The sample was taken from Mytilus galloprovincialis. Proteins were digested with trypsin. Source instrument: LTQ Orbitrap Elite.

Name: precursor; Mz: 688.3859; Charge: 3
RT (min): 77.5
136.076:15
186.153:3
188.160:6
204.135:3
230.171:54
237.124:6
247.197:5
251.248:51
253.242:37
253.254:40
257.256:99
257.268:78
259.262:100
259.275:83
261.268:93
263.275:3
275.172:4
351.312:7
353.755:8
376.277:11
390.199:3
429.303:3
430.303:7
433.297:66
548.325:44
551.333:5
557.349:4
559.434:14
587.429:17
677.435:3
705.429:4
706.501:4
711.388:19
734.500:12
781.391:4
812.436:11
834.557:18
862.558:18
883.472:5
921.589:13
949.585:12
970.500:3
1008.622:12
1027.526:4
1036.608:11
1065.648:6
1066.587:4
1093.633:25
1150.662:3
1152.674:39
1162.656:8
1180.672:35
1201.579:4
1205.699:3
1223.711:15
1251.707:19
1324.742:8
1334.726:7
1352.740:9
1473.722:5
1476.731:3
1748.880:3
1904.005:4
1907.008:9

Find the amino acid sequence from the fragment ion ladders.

The 3+ precursor ion, m/z 688.3859, has neutral mass 2062.136 Da.

y ions, from the C-terminus, starting at water plus a proton (19.018):
y1 376.277: +357.259 = K(+229.16)
y2 433.297: +57.020 = G
y3 548.325: +115.028 = perhaps D
y4 711.388: +163.063 = Y
y5 812.436: +101.048 = T
y6 883.472: +71.036 = A
y7 970.500: +87.028 = S
y8 1027.526: +57.026 = G
y10 1201.579: +174.053 = perhaps S + S
MH+ - last y ion: 861.56 = a stretch of undetermined residues

b ladder from the N-terminus, baseline proton = 1.007:
b1 587.429: +586.422 = K(+229.16) with the terminal +229.16
b2 734.500: +147.071 = F
b3 862.558: +128.058 = Q
b4 949.585: +87.027 = S
b5 1036.608: +87.023 = S
b6 1093.633: +57.025 = G
b7 1180.672: +87.039 = S
b8 1251.707: +71.035 = A
b9 1352.740: +101.033 = T

Combined: [+229.1629]-K[+229.1629]FQSSGSATY<gap 115.028>GK[+229.1629]. These steps give only the mass of each gap.

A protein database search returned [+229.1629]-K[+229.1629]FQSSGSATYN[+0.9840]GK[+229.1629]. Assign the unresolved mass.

N[+0.9840] accounts for the 115.028 gap (calc. 115.027).
Its calculated mass is 2062.130 Da, and the precursor gives 2062.136.

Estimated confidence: very high
Explained peaks: 136.076 imm(Y), 230.171 whole tag, 376.277 y1, 433.297 y2, 548.325 y3, 559.434 a1, 587.429 b1, 706.501 a2, 711.388 y4, 734.500 b2, 812.436 y5, 834.557 a3, 862.558 b3, 883.472 y6, 921.589 a4, 949.585 b4, 970.500 y7, 1008.622 a5, 1027.526 y8, 1036.608 b5, 1065.648 a6, 1093.633 b6, 1152.674 a7, 1162.656 b7-H2O, 1180.672 b7, 1201.579 y10, 1223.711 a8, 1251.707 b8, 1334.726 b9-H2O, 1352.740 b9, 1476.731 y12